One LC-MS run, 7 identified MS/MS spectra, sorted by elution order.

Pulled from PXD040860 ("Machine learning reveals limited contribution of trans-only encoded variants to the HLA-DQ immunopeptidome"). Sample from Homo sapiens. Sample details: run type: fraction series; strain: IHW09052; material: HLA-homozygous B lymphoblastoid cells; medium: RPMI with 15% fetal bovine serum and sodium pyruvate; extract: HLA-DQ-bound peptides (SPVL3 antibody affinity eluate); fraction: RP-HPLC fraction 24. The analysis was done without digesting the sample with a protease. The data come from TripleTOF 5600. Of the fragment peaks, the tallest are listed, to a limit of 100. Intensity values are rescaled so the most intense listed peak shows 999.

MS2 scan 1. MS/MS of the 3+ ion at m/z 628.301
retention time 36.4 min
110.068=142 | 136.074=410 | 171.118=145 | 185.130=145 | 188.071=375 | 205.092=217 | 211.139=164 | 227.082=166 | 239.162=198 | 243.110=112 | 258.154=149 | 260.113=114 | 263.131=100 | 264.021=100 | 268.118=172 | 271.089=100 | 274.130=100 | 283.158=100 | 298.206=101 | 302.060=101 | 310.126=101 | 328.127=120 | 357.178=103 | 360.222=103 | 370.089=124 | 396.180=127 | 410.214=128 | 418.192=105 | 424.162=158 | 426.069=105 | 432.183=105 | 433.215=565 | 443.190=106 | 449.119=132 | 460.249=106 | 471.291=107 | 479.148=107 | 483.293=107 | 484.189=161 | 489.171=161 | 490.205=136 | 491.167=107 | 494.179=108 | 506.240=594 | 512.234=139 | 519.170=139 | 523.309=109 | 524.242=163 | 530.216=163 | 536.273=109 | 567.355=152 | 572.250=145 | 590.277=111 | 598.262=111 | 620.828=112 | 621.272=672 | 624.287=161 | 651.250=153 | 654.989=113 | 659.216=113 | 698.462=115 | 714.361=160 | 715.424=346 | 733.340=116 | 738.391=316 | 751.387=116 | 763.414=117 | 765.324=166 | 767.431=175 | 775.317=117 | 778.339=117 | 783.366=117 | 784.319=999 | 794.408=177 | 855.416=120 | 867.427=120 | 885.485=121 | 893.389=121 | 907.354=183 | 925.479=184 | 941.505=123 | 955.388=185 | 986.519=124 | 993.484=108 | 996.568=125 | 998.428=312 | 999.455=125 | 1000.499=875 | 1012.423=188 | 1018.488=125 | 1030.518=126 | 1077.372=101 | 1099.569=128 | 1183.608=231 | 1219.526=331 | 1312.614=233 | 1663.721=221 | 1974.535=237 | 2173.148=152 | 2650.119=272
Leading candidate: LPFLPSTEDVYDCRVE 90%
Mods: none
Monoisotopic mass: 1881.8819 Da
Share of listed intensity explained: 23%
Bond coverage: 6 of 15
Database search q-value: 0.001
Organism: Homo sapiens
Neutral mass: 1881.881 Da
Residues whose order the peaks leave open: L1-L4, P5-E8, C13-E16
Fragment assignments: 136.07 immonium Y, 471.29 b(4), 506.24 y(4), 621.27 y(5), 784.32 y(6), 885.49 b(8), 998.43 y(8), 1000.50 b(9), 1099.57 b(10)

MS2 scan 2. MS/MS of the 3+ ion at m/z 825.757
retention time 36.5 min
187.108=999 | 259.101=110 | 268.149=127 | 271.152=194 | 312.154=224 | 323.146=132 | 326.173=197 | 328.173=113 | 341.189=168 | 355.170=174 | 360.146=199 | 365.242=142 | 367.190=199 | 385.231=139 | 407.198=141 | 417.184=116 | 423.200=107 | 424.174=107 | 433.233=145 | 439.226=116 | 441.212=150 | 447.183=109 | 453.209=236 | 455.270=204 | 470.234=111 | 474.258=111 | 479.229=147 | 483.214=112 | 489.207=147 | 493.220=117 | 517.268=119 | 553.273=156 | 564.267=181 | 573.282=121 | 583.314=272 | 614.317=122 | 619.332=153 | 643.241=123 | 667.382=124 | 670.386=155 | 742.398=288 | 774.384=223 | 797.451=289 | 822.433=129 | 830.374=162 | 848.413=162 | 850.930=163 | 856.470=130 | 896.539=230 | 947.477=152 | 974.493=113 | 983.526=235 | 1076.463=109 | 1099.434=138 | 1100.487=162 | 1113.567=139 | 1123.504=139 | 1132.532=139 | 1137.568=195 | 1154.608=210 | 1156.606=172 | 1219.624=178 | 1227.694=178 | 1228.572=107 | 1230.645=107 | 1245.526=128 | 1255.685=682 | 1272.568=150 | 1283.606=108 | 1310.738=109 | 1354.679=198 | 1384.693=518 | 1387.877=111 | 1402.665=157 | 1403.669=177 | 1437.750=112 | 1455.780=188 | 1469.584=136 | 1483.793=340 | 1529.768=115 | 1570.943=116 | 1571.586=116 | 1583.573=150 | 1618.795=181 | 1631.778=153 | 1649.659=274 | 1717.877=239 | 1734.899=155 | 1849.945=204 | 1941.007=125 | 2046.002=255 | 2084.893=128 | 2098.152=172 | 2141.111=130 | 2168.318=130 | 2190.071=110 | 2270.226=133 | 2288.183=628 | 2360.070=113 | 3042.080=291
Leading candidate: VPEITRTVSGNTVEYALTDLEPA 90%
Mods: none
Monoisotopic mass: 2474.2540 Da
Share of listed intensity explained: 22%
Bond coverage: 7 of 22
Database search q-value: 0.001
Organism: Homo sapiens
Neutral mass: 2474.249 Da
Residues whose order the peaks leave open: V1-E3, I4-T7, V8-N11, V13-E14, Y15-A16, L17-E21, P22-A23
Fragment assignments: 187.11 y(2), 326.17 b(3), 619.33 b(12)-H2O^2, 742.40 b(14)^2, 797.45 b(7), 850.93 b(16)-NH3^2, 974.49 y(9)-H2O, 1137.57 b(11)-NH3, 1154.61 b(11), 1255.69 b(12), 1455.78 a(14), 1483.79 b(14), 1717.88 b(16)

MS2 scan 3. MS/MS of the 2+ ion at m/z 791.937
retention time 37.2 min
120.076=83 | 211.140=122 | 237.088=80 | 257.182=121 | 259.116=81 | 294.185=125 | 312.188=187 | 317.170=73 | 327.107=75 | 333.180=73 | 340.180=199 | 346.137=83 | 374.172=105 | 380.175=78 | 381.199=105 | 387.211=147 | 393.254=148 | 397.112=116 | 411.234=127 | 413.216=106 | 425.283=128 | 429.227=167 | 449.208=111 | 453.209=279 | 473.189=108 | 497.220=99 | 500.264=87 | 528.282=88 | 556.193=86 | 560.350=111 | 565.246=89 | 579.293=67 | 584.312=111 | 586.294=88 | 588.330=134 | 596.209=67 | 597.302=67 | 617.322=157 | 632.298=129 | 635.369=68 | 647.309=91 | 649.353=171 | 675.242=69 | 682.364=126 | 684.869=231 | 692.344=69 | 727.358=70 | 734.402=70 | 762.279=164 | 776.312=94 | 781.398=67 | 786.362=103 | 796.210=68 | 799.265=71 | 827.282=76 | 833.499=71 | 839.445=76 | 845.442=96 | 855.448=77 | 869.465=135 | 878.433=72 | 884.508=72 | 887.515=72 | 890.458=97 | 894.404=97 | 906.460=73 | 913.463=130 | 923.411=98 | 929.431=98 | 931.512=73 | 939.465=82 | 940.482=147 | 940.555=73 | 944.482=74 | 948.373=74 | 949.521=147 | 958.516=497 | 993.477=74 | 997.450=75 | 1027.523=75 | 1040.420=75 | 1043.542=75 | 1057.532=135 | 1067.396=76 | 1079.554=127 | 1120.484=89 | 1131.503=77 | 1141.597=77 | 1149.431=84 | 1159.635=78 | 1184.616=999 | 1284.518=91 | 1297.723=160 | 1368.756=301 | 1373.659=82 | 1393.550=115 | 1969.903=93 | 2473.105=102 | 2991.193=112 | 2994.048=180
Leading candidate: IPITYPTTAPEIAVP 98%
Mods: none
Monoisotopic mass: 1581.8654 Da
Share of listed intensity explained: 23%
Bond coverage: 7 of 14
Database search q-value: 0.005
Organism: Homo sapiens
Neutral mass: 1581.859 Da
Residues whose order the peaks leave open: I1-P2, I3-T4, P6-A9, P10-E11, V14-P15
Fragment assignments: 211.14 b(2), 312.19 internal PIT, 425.28 b(4), 588.33 b(5), 869.47 b(8)-H2O, 958.52 b(9), 1184.62 b(11), 1297.72 b(12), 1368.76 b(13)

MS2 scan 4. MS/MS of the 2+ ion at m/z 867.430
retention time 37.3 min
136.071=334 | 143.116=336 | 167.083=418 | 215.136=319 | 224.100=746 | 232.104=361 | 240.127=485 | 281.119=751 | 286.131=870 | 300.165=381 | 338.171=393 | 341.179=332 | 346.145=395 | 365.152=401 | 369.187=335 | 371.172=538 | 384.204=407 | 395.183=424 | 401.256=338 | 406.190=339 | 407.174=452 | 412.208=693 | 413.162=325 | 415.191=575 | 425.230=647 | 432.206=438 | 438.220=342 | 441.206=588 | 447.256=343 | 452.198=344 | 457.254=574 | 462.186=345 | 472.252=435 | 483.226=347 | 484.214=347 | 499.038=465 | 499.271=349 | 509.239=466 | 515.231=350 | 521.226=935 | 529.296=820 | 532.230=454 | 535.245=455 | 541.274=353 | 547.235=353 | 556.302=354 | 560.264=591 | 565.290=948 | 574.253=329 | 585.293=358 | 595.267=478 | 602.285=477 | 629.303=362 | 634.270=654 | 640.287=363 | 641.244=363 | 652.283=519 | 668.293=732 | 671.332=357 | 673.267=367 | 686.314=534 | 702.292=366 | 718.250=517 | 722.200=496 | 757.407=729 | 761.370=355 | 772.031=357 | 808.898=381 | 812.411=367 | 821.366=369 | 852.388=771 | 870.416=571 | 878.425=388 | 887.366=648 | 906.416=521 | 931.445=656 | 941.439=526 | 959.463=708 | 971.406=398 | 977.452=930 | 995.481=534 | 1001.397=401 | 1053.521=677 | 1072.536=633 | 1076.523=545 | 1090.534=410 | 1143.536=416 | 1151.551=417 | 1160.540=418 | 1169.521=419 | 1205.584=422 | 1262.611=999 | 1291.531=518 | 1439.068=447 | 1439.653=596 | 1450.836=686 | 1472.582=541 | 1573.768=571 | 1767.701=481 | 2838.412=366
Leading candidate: EPVSGSFTTALDGPSGLV 90%
Mods: none
Monoisotopic mass: 1732.8519 Da
Share of listed intensity explained: 10%
Bond coverage: 4 of 17
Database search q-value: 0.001
Organism: Homo sapiens
Neutral mass: 1732.845 Da
Residues whose order the peaks leave open: E1-T9, G13-V18
Fragment assignments: 529.30 y(6), 686.31 b(7)-H2O, 757.41 y(8), 878.43 a(9), 906.42 b(9), 977.45 b(10), 1072.54 b(11)-H2O, 1090.53 b(11)

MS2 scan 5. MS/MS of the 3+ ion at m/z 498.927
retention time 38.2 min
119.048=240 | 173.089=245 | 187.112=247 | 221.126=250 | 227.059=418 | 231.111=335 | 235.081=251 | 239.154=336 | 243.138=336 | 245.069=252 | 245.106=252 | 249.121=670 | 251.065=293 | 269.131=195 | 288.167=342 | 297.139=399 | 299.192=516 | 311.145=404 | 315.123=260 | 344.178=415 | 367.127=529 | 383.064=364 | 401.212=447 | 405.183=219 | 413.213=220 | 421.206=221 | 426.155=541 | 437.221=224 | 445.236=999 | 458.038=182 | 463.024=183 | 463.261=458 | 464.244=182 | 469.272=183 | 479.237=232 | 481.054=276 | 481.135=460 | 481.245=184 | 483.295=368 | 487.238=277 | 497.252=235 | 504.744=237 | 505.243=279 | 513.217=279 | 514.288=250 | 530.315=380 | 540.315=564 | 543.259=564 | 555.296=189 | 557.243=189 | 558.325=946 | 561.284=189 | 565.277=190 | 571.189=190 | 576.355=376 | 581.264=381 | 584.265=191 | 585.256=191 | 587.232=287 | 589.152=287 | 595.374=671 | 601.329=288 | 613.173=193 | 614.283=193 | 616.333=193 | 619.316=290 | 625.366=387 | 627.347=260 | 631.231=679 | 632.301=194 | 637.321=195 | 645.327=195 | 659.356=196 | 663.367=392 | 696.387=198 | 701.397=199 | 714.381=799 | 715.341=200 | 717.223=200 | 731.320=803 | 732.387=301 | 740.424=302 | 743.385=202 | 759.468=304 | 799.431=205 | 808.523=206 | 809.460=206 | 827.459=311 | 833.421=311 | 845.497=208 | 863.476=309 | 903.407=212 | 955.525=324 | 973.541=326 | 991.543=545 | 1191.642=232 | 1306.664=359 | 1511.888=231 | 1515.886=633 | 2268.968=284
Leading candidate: FTLTISSLQAEDVA 98%
Mods: none
Monoisotopic mass: 1493.7613 Da
Share of listed intensity explained: 20%
Bond coverage: 7 of 13
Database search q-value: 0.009
Organism: Homo sapiens
Neutral mass: 1493.759 Da
Residues whose order the peaks leave open: F1-T2, L3-T4, I5-S6, S7-L8, A10-E11, V13-A14
Fragment assignments: 221.13 a(2), 231.11 b(2)-H2O, 249.12 b(2), 445.24 b(4)-H2O, 463.26 b(4), 558.33 b(5)-H2O, 614.28 y(6)-H2O, 632.30 y(6), 663.37 b(6), 732.39 b(7)-H2O, 863.48 b(8), 973.54 b(9)-H2O, 991.54 b(9), 1191.64 b(11), 1306.66 b(12)

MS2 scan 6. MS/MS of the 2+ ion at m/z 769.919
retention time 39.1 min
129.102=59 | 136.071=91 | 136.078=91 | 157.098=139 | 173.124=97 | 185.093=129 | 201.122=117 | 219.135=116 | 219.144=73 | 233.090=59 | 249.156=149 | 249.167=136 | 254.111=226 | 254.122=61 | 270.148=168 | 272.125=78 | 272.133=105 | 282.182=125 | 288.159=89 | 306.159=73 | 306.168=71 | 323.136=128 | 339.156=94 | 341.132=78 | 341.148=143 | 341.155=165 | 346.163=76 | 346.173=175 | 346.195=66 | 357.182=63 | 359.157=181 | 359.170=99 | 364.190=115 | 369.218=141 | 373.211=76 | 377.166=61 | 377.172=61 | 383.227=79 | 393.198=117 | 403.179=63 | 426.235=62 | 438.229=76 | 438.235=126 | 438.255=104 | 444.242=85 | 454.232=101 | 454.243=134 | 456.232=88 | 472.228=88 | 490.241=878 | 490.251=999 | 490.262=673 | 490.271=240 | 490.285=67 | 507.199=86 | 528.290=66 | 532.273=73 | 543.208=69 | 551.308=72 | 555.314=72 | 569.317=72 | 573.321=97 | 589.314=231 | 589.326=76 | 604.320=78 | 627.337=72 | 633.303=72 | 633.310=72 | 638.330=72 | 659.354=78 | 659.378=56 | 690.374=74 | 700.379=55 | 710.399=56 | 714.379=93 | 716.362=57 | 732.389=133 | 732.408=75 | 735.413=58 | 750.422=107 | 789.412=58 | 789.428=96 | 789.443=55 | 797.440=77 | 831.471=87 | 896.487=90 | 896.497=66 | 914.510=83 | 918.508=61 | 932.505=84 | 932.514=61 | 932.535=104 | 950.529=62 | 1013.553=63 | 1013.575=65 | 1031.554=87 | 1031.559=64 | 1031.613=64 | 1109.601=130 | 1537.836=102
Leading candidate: LYSLSSVVTVPSSSL 99%
Mods: none
Monoisotopic mass: 1537.8239 Da
Share of listed intensity explained: 28%
Bond coverage: 8 of 14
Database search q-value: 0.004
Neutral mass: 1537.823 Da
Residues whose order the peaks leave open: L1-S3, L4-V7, S14-L15
Fragment assignments: 136.08 immonium Y, 201.12 y(2)-H2O, 219.14 y(2), 249.16 a(2), 272.13 internal PSS, 288.16 y(3)-H2O, 306.17 y(3), 346.17 b(3)-H2O, 359.16 internal PSSS, 364.19 b(3), 373.21 internal SSVV, 393.20 y(4), 490.25 y(5), 589.31 y(6), 690.37 y(7), 732.39 b(7)-H2O, 789.43 y(8), 831.47 b(8)-H2O, 932.51 b(9)-H2O, 950.53 b(9), 1031.56 b(10)-H2O

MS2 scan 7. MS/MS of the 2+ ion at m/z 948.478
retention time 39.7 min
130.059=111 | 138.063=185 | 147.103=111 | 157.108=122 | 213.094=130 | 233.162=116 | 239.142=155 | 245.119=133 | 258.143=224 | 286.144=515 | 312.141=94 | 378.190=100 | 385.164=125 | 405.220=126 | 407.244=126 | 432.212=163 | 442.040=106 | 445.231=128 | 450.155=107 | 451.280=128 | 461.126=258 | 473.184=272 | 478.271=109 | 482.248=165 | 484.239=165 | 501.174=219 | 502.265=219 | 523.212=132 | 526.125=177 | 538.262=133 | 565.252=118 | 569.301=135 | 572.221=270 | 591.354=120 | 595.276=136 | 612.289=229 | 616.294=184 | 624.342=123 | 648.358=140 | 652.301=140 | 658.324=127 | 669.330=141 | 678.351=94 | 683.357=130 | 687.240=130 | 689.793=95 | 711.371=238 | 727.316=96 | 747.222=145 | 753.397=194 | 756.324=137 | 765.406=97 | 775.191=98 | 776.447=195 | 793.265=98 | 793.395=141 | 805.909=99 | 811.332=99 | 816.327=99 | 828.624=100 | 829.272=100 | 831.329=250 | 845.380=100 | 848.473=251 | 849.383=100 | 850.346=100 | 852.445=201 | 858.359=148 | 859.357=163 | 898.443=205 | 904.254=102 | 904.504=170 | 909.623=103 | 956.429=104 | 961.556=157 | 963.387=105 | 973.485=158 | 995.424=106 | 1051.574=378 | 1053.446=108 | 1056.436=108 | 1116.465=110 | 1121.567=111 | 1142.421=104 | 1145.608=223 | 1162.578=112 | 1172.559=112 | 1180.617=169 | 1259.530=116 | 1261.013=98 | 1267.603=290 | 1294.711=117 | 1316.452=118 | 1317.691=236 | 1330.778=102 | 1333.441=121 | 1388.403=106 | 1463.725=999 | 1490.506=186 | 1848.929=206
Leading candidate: DGLFPVSEAQVHLALGDQ 90%
Mods: none
Monoisotopic mass: 1894.9425 Da
Share of listed intensity explained: 23%
Bond coverage: 8 of 17
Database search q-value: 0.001
Organism: Homo sapiens
Neutral mass: 1894.941 Da
Residues whose order the peaks leave open: D1-L3, P5-V6, A9-Q10, H12-A14, L15-Q18
Fragment assignments: 258.14 a(3), 286.14 b(3), 432.21 y(4), 482.25 y(9)-NH3^2, 753.40 y(7), 805.91 y(15)^2, 852.45 y(8), 898.44 b(9)-H2O, 1051.57 y(10), 1162.58 y(11)-H2O, 1180.62 y(11), 1267.60 y(12), 1463.73 y(14)